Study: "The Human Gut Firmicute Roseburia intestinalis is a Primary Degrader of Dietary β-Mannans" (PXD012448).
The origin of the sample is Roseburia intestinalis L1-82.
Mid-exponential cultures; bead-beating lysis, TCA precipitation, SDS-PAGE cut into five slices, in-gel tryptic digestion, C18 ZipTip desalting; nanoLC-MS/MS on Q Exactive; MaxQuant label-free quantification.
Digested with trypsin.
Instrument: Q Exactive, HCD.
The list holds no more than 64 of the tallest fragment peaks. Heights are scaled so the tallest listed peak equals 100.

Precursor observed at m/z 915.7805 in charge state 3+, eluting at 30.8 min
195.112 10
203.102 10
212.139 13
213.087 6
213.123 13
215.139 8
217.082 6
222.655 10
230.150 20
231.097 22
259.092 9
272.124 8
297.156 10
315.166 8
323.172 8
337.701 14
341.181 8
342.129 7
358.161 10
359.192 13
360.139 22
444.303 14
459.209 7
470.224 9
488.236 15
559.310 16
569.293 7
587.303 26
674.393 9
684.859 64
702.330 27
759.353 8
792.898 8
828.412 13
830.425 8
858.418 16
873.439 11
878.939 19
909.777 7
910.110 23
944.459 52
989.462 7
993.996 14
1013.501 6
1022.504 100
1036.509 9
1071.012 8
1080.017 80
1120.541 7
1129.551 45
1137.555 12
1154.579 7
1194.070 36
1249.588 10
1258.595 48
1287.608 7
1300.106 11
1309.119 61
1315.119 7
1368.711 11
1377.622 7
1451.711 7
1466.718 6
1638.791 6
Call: KTEEVDGVMTATDTLTYSETEIRR
Posterior probability: 0.99
Calculated mass: 2744.3175 Da
Error: +0.8 ppm
Ions assigned: 203.102 is int(TE-CO), 212.139 is b2-H2O, 213.087 is int(TE-H2O), 213.123 is b2-NH3, 215.139 is int(TL), 217.082 is int(TD), 222.655 is y3++, 230.150 is b2, 231.097 is int(TE), 259.092 is int(EE), 272.124 is int(VDG), 337.701 is y5++, 341.181 is b3-H2O, 342.129 is int(TEE-H2O), 358.161 is int(EEV), 359.192 is b3, 360.139 is int(TEE), 444.303 is y3, 459.209 is int(TEEV), 470.224 is b4-H2O, 488.236 is b4, 559.310 is a5, 569.293 is b5-H2O, 587.303 is b5, 674.393 is y5, 684.859 is y11++, 702.330 is b6, 759.353 is b7, 792.898 is y13++, 828.412 is y14++, 830.425 is a8, 858.418 is b8, 873.439 is y7-NH3, 878.939 is y15++, 909.777 is p-H2O+++, 910.110 is p-NH3+++, 944.459 is y16++, 989.462 is b9, 993.996 is y17++, 1013.501 is y18-H2O++, 1022.504 is y18++, 1036.509 is y8-NH3, 1071.012 is y19-H2O++, 1080.017 is y19++, 1120.541 is y20-H2O++, 1129.551 is y20++, 1137.555 is y9-NH3, 1154.579 is y9, 1194.070 is y21++, 1249.588 is y22-H2O++, 1258.595 is y22++, 1300.106 is y23-H2O++, 1309.119 is y23++, 1368.711 is y11, 1377.622 is b13, 1466.718 is y12-NH3, 1638.791 is y14-NH3